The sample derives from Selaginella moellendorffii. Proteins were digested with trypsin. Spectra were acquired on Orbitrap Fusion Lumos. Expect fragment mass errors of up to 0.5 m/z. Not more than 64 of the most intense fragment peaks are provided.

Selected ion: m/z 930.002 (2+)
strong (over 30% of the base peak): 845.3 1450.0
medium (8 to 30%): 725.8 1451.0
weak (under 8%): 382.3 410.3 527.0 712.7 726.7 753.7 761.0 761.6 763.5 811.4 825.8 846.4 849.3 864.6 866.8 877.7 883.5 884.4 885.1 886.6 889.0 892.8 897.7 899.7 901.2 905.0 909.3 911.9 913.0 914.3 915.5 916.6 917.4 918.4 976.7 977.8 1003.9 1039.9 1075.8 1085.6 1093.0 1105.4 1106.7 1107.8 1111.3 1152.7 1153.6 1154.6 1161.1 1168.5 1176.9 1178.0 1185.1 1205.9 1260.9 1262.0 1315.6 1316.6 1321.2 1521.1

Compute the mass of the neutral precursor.
1857.989 Da, calculated as (m/z − 1.00728) × 2.

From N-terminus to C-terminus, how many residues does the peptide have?
It has 17 residues.

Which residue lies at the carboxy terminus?
Lysine, K.

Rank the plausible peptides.
GIPAAPFVEDVQVFLEK
Estimated probability: 99%

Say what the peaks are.
410.3 is b5 | 725.8 is y12++ | 753.7 is b8 | 845.3 is y15++ | 977.8 is y8 | 1106.7 is y9 | 1107.8 is y9 iso1 | 1205.9 is y10 | 1450.0 is y12 | 1451.0 is y12 iso1 | 1521.1 is y13

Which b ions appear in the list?
b5 and b8.

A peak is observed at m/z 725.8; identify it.
m/z 725.8 is identified as y12++, representing the last 12 residues (PFVEDVQVFLEK), charge 2+.

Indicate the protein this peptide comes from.
Prefoldin subunit 3 (SELMODRAFT_234719, D8SPE1), residues 18 to 34 (shared; other genes: 1).